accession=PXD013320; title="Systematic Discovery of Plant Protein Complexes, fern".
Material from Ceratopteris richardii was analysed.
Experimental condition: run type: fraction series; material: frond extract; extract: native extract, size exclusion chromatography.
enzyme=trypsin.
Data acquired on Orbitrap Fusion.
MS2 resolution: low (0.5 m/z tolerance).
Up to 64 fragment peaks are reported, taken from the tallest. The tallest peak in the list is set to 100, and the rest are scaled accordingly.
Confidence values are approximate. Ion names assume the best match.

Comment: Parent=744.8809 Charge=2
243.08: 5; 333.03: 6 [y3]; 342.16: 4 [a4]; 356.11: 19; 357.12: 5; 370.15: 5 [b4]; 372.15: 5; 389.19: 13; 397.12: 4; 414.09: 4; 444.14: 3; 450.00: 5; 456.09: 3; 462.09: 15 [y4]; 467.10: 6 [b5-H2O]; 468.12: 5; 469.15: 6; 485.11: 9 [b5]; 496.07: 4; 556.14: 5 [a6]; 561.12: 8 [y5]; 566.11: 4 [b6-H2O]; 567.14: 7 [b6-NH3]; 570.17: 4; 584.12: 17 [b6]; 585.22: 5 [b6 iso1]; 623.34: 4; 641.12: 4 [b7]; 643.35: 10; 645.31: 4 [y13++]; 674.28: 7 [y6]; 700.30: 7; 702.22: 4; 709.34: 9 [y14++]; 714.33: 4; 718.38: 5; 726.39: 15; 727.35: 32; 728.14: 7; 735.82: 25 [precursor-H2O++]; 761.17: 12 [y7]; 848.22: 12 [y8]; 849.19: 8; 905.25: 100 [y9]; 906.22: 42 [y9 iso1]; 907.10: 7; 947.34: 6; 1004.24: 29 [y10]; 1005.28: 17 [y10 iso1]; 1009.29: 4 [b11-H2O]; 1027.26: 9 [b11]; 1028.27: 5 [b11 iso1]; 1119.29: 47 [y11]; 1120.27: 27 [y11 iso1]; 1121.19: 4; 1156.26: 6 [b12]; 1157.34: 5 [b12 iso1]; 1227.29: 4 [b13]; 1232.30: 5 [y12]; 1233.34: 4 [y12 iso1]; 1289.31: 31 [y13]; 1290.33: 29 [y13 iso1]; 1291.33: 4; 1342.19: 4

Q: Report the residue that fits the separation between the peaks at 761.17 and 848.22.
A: Gap of 87.05 observed, consistent with residue mass 87.03 for serine (S).

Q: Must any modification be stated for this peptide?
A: No modifications to list.

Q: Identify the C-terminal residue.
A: Lysine, symbol K.

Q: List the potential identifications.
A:
1. AQGLDVGSSLVEADK (confidence 99%)

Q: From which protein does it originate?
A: Phosphoglycerate kinase (KP509_10G078900, A0A8T2TYZ2), residues 327 to 341.

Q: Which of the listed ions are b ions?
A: b4, b5, b6, b7, b11, b12 and b13.